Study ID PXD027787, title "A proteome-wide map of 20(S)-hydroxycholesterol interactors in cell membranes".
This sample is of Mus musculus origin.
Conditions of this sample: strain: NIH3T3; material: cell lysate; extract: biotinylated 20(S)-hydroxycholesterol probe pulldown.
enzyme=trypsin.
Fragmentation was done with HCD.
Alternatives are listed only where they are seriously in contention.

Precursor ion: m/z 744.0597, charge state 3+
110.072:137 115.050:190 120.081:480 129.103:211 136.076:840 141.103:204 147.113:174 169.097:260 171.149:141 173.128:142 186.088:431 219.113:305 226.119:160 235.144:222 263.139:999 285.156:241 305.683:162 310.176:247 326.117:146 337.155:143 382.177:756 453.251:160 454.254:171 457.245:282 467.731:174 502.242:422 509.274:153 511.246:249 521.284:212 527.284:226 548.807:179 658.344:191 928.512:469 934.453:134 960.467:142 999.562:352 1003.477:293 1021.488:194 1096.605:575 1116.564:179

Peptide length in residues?
20 residues.

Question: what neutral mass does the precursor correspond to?
Neutral mass = 3 × (m/z − 1.00728) = 2229.157 Da.

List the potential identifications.
[Carbamyl]-AAVVHHFESLPAGSTLIFYK (fairly confident, 85%)

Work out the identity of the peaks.
110.072 = immonium H, 115.050 = b1, 120.081 = immonium F, 129.103 = y1-H2O, 136.076 = immonium Y, 141.103 = int(PA-CO), 147.113 = y1, 169.097 = int(PA), 186.088 = b2, 226.119 = int(PAG), 285.156 = b3, 310.176 = y2, 457.245 = y3, 467.731 = b8++, 502.242 = b9-H2O++, 511.246 = b9++, 521.284 = b5, 527.284 = int(PAGSTL), 548.807 = y10++, 658.344 = b6, 928.512 = y8, 934.453 = b8, 999.562 = y9, 1003.477 = b9-H2O, 1021.488 = b9, 1096.605 = y10, 1116.564 = b10-H2O

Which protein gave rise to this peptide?
Torsin-1A-interacting protein 2 (Tor1aip2, Q8BYU6), residues 393 to 412.

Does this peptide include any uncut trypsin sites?
No, none.

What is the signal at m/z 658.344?
The peak at m/z 658.344 comes from b6, that is, the first 6 residues (AAVVHH), charge 1+.

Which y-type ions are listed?
y1, y2, y3, y8, y9 and y10.